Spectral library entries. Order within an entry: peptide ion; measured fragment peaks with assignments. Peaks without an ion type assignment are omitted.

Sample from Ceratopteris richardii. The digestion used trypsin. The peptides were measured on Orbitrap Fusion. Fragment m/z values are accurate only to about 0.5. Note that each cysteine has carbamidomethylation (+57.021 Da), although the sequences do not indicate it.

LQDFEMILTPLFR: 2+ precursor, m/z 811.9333
(532.4, 87) = y4
(633.4, 86) = b5 or y5
(746.5, 68) = y6
(755.5, 34) = y12++
(764.4, 49) = b6
(803.2, 100) = precursor-H2O++
(859.5, 27) = y7
(990.5, 24) = b8
(1091.6, 24) = b9
(1381.8, 25) = y11
Probability correct: 99%

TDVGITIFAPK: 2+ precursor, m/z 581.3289
(217.1, 14) = b2
(244.2, 13) = y2
(315.2, 23) = y3
(316.1, 20) = b3
(373.2, 9) = b4
(462.3, 20) = y4
(463.2, 4) = y4 isotope
(468.3, 10) = b5-H2O
(473.4, 32) = y9++
(486.3, 55) = b5
(487.3, 9) = b5 isotope
(559.3, 5) = a6
(569.4, 14) = b6-H2O
(572.6, 64) = precursor-H2O++
(575.3, 16) = y5
(676.4, 100) = y6
(677.4, 29) = y6 isotope
(700.4, 11) = b7
(701.4, 4) = b7 isotope
(789.5, 18) = y7
(790.6, 8) = y7 isotope
(829.4, 11) = b8-H2O
(830.5, 6) = b8-H2O isotope
(846.6, 91) = y8
(900.5, 10) = b9-H2O
(901.4, 4) = b9-H2O isotope
(918.5, 18) = b9
(919.5, 8) = b9 isotope
(945.6, 47) = y9
(946.5, 20) = y9 isotope
Probability correct: 99%

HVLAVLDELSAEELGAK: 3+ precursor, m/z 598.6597
(275.1, 16) = y3
(439.3, 23) = b8++
(459.2, 11) = y9++
(496.0, 70) = b9++
(517.3, 25) = y5
(520.4, 19) = b5
(523.7, 22) = y10++
(539.5, 84) = b10++
(574.9, 25) = b11++
(581.3, 55) = y11++
(633.4, 23) = b6
(639.5, 33) = b12++
(646.4, 46) = y6
(704.1, 32) = b13++
(717.5, 53) = y7
(748.5, 31) = b7
(789.2, 47) = b15++
(804.5, 100) = y8
(805.5, 32) = y8 isotope
(824.6, 59) = b16++
(877.5, 50) = b8
(878.5, 32) = b8 isotope
Probability correct: 99%

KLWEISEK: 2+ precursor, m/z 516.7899
(225.2, 7) = b2-NH3
(363.3, 14) = y3
(452.8, 6) = y7++
(476.2, 15) = y4
(508.2, 100) = precursor-H2O++
(605.3, 12) = y5
(606.3, 5) = y5 isotope
(670.4, 6) = b5
(791.4, 64) = y6
(792.4, 36) = y6 isotope
(886.5, 12) = b7
(887.4, 13) = y7-NH3
(904.5, 75) = y7
(905.4, 37) = y7 isotope
Probability correct: 99%